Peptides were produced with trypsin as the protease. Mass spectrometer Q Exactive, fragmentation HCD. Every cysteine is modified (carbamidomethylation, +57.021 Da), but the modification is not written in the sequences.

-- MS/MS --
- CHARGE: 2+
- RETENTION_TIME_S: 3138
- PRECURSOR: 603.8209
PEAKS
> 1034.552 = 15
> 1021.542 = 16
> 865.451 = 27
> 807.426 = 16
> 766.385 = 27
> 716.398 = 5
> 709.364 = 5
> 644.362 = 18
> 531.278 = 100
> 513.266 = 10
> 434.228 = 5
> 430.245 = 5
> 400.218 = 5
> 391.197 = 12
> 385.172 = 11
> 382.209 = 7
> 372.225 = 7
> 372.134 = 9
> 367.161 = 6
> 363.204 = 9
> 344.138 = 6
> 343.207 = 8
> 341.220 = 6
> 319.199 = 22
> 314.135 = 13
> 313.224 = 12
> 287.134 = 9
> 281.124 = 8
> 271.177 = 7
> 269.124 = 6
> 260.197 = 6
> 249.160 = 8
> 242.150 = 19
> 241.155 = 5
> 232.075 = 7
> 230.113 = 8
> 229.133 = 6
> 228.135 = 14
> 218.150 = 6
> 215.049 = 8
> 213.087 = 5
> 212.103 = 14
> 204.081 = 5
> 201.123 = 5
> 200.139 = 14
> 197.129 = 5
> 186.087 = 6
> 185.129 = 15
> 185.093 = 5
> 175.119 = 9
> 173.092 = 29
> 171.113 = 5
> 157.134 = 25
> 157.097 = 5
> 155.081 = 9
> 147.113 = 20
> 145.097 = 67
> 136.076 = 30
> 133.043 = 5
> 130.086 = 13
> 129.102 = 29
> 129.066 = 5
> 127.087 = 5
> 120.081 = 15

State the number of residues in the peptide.
Number of residues: 12.

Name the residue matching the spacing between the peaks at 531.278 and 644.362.
Taking the difference yields 113.084, in agreement with leucine or isoleucine (L/I), residue mass 113.084.

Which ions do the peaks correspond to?
147.113 (y1 +K) | 218.150 (y2 +A) | 319.199 (y3 +T) | 434.228 (y4 +D) | 531.278 (y5 +P) | 644.362 (y6 +I) | 807.426 (y7 +Y) | 1034.552 (y10 +GGL) | 173.092 (b2 +TA) | 230.113 (b3 +G) | 287.134 (b4 +G) | 400.218 (b5 +L) | 129.102 (y1-H2O) | 130.086 (y1-NH3) | 200.139 (y2-H2O) | 201.123 (y2-NH3) | 513.266 (y5-H2O) | 155.081 (b2-H2O) | 212.103 (b3-H2O) | 269.124 (b4-H2O) | 382.209 (b5-H2O) | 145.097 (a2) | 372.225 (a5) | 129.066 (internal AG) | 171.113 (internal GL) | 185.093 (internal PD-CO) | 186.087 (internal AGG) | 213.087 (internal PD) | 228.135 (internal GGL) | 314.135 (internal PDT) | 385.172 (internal PDTA) | 391.197 (internal GGLY) | 136.076 (Y immonium)

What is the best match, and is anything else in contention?
TAGGLYIPDTAK (confidence 99%)